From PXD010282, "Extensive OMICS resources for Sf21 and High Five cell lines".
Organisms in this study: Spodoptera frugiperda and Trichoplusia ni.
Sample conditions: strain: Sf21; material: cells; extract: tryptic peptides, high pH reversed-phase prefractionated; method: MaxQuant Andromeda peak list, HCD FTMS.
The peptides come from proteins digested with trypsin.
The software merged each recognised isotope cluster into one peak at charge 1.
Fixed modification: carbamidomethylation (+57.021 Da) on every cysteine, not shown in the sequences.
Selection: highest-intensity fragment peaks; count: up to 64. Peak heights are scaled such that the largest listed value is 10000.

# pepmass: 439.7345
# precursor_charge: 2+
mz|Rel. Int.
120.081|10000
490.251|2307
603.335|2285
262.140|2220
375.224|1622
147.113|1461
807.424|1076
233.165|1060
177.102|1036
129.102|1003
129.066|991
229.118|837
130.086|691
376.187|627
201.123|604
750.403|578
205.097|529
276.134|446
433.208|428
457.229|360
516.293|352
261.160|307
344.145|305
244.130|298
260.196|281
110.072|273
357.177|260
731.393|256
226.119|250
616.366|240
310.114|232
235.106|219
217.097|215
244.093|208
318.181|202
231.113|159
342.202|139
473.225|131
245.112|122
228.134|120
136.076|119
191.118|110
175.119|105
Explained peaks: y1 +K = 147.113, y2 +D = 262.140, y3 +L = 375.224, y4 +D = 490.251, y5 +L = 603.335, y6 +F = 750.403, y7 +G = 807.424, b2 +AG = 129.066, b3 +F = 276.134, y1-H2O = 129.102, y1-NH3 = 130.086, y2-H2O = 244.130, y2-NH3 = 245.112, y4-NH3 = 473.225, int GF-CO = 177.102, int LD-CO = 201.123, int GF = 205.097, int LD = 229.118, int FL-CO = 233.165, int FL = 261.160, int GFL = 318.181, int LDL = 342.202, int DLD = 344.145, int FLD = 376.187, int GFLD = 433.208, int LDLD = 457.229, immonium F = 120.081
Candidate peptides: {"AGFLDLDK": "almost certain"}
Modifications: none
Formula: C40H63N9O13
Error: -0.1 ppm
Matched intensity: 90%
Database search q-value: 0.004
Neutral mass: 877.454 Da
Residues the ladder does not order: none